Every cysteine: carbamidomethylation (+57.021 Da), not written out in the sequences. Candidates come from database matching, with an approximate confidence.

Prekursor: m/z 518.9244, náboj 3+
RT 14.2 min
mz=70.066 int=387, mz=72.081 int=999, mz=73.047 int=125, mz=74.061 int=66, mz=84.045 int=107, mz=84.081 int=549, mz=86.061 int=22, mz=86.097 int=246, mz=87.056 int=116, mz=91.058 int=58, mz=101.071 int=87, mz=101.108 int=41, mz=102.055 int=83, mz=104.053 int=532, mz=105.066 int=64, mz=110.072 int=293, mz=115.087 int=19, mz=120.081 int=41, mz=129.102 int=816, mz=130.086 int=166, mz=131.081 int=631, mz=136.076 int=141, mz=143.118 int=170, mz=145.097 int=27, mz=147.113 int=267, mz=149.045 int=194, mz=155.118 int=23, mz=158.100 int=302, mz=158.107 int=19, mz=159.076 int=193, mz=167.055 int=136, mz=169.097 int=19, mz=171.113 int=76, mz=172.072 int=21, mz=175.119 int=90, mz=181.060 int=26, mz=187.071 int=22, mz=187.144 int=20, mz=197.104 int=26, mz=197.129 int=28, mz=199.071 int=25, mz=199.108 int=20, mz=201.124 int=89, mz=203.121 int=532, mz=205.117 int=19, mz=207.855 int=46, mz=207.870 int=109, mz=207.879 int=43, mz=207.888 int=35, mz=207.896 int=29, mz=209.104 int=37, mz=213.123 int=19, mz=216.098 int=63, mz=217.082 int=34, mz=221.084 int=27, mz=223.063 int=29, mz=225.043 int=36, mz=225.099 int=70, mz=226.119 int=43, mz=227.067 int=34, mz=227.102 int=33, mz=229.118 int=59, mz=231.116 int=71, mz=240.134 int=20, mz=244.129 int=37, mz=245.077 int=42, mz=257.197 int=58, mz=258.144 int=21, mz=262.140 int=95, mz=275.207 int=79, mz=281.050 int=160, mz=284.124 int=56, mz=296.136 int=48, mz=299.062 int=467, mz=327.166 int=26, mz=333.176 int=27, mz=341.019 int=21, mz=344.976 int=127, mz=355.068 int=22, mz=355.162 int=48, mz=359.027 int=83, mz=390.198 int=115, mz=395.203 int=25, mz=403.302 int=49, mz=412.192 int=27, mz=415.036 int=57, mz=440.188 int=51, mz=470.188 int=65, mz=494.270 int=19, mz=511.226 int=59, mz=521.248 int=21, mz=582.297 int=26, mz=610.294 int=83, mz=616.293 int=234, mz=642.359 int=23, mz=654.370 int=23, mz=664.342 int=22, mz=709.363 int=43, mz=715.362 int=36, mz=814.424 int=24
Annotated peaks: 147.113 [y1 +K] | 74.061 [y1++] | 262.140 [y2 +D] | 333.176 [y3 +A] | 390.198 [y4 +G] | 616.293 [y6 +PE] | 715.362 [y7 +V] | 814.424 [y8 +V] | 231.116 [b2 +MV] | 129.102 [y1-H2O] | 130.086 [y1-NH3] | 244.129 [y2-H2O] | 412.192 [b8-NH3++] | 203.121 [a2] | 284.124 [internal-PEG] | 296.136 [internal-SHA] | 355.162 [internal-PEGA] | 395.203 [internal-SHAV] | 440.188 [internal-SQSH] | 470.188 [internal-PEGAD] | 70.066 [immonium P] | 72.081 [immonium V] | 84.045 [immonium E-H2O] | 84.081 [immonium K-NH3] | 101.071 [immonium Q] | 101.108 [immonium K] | 102.055 [immonium E] | 104.053 [immonium M] | 110.072 [immonium H]
Candidate sequences:
1. MVSQSHAVVPEGADK (prob. 99%)
PTMs: none
Formula: C65H107N19O23S
Mass error: +0.4 ppm
Bonds covered: 8 of 14
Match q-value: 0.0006
Precursor neutral mass: 1553.751 Da

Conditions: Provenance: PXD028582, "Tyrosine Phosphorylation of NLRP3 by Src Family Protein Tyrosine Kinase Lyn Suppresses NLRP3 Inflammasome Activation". The analysed material came from Mus musculus. The study asks how the NLRP3 inflammasome is regulated, focusing on tyrosine phosphorylation of NLRP3 by the Src family kinase Lyn after inflammasome stimulation. Mass spectrometry was used to map phosphorylation sites on NLRP3, identifying Tyr918. Only one run is deposited, apparently from ATP-stimulated material. Enzymatic digestion was performed using trypsin. Acquisition instrument: Q Exactive HF.